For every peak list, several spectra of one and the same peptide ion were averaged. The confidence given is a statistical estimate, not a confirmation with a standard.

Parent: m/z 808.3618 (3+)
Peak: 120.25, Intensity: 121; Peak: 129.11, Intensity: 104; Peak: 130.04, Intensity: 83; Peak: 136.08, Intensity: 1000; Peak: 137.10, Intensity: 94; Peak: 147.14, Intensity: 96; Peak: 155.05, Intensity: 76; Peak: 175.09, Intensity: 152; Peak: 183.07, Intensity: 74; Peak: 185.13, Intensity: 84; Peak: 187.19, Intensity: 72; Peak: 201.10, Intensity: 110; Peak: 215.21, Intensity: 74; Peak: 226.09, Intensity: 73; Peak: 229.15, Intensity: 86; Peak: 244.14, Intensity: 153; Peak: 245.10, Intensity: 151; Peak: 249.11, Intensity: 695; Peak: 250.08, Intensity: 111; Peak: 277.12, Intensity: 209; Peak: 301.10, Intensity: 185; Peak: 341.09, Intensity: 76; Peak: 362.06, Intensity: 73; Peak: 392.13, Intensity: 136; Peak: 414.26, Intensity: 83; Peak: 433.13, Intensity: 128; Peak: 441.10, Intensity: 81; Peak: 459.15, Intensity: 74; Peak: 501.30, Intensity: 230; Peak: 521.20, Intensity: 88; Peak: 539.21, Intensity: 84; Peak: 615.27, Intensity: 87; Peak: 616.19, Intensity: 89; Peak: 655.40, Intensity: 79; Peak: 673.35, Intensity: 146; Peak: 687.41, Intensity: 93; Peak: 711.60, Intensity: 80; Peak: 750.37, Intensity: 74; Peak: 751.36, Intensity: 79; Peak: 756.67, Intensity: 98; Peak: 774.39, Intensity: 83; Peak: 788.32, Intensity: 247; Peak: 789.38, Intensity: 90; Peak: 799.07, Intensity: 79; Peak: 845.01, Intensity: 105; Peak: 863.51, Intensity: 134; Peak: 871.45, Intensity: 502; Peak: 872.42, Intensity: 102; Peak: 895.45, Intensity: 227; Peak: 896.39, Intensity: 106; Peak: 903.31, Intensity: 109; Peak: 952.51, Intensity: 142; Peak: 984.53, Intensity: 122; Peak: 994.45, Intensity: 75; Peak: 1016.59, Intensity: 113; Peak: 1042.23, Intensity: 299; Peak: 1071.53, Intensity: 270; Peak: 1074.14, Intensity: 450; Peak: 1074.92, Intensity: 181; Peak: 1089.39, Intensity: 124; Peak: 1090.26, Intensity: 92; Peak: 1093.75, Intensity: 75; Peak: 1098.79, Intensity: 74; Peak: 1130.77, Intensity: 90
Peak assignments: 147.14 y1 +K; 244.14 y2 +P; 301.10 y3 +G; 414.26 y4 +L; 501.30 y5 +S; 673.35 y7 +GN[Deamidated]; 788.32 y8 +D; 903.31 y9 +D; 1089.39 y10 +W; 687.41 y12^2 +HM[Oxidation]; 845.01 y15^2 +LSD; 1016.59 y18^2 +ELT; 1074.14 y19^2 +D; 1130.77 y20^2 +L; 277.12 b2 +YL; 392.13 b3 +D; 521.20 b4 +E; 129.11 y1-18; 226.09 y2-18; 655.40 y7-18; 249.11 a2; 616.19 y6 or b5-18; 895.45 y16^2 or b15-18^2; 136.08 imm Y; 789.38 y8 iso1; 1090.26 y10 iso1
Candidate: YLDELTLSDHM[Oxidation]WDDGN[Deamidated]SLGPK
Confidence in the match: high
Modifications: oxidation on M11 and deamidation on N16
Calculated monoisotopic mass: 2422.0635 Da
Intensity explained: 53%

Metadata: The biological material was derived from Zea mays. Ions fragmented via HCD. Expect fragment mass errors of up to 0.5 m/z.